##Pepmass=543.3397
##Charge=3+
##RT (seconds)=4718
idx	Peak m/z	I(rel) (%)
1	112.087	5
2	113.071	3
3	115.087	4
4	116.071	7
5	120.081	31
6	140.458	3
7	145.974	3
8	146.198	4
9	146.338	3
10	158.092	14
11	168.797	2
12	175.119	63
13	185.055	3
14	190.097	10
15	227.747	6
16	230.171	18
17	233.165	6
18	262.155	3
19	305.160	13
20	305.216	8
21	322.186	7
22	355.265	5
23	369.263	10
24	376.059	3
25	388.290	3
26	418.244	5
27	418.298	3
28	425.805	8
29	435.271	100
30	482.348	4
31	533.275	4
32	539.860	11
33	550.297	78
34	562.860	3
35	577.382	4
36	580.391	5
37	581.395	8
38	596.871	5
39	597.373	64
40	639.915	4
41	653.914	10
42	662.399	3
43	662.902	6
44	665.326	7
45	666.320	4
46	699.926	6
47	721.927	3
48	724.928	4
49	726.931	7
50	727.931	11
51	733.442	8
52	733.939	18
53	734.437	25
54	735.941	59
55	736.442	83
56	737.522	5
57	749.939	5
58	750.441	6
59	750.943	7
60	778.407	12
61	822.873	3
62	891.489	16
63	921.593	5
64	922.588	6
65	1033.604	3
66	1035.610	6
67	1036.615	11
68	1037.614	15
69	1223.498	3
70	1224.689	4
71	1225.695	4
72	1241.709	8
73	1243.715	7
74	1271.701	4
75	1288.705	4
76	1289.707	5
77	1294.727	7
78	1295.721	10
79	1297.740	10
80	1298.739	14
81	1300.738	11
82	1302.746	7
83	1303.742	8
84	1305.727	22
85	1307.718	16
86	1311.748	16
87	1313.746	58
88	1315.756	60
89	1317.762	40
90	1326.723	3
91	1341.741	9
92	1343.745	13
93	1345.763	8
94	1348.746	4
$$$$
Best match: [TMTpro]-K[TMTpro]LLDDLFR
Match confidence: very strong
PTMs: a TMTpro tag on the N-terminus and a TMTpro tag on K1; Precursor error: +1.1 ppm; Protein: Apoptotic chromatin condensation inducer in the nucleus (ACIN1, Q9UKV3); Species: Homo sapiens; Precursor neutral mass: 1626.997 Da; Specificity: one end was not made by the enzyme
Assignments: 175.12: y1, 322.19: y2, 435.27: y3, 550.30: y4, 665.33: y5, 778.41: y6, 891.49: y7, 737.52: b1, 369.26: b1++, 425.81: b2++, 482.35: b3++, 539.86: b4++, 597.37: b5++, 653.91: b6++, 158.09: y1-NH3, 305.16: y2-NH3, 418.24: y3-NH3, 533.28: y4-NH3, 112.09: immonium R-NH3, 120.08: immonium F, 305.22: whole tag

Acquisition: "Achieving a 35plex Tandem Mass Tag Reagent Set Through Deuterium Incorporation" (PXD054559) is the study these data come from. Sample: Homo sapiens. Sample conditions: material: cells. The protease used was trypsin. The data were collected using HCD fragmentation.